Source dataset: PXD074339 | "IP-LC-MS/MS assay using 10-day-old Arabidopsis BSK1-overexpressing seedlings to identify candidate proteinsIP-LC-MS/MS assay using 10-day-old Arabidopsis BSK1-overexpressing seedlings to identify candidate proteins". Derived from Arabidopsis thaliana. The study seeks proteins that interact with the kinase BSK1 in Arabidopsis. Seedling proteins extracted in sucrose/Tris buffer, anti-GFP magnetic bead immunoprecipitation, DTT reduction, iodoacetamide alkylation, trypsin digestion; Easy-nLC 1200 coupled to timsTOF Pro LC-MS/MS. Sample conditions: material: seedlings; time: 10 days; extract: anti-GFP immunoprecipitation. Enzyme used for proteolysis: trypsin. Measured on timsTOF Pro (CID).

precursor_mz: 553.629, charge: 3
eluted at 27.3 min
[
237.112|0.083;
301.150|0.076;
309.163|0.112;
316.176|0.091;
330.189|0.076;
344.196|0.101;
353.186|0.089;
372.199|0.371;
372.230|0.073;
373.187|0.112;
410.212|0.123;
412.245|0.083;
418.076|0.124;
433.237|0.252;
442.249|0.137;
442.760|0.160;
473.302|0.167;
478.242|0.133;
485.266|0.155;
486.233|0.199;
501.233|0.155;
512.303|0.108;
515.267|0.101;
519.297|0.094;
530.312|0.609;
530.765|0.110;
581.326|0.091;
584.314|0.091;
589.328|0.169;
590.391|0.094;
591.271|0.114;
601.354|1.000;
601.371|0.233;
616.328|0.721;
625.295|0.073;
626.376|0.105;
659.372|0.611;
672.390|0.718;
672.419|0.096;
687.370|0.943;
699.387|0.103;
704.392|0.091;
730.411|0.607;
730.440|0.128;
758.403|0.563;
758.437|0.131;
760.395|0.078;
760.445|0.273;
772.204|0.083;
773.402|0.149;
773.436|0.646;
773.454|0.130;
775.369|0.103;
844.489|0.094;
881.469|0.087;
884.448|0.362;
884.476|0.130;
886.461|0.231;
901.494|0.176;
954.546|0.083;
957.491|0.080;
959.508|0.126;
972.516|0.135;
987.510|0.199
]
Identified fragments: 530.31: y5, 601.35: y6, 672.39: y7, 773.44: y8, 901.49: y9, 372.20: b3, 616.33: b5, 687.37: b6, 758.40: b7, 886.46: b8, 987.51: b9, 584.31: y6-NH3, 884.48: y9-NH3, 442.25: y9-H2O²⁺, 659.37: a6, 730.41: a7, 515.27: internal PFAAQ
Top candidate: (+57.02)-RGTPFAAQTAAGNAIR (less likely)
Precursor neutral mass: 1657.865 Da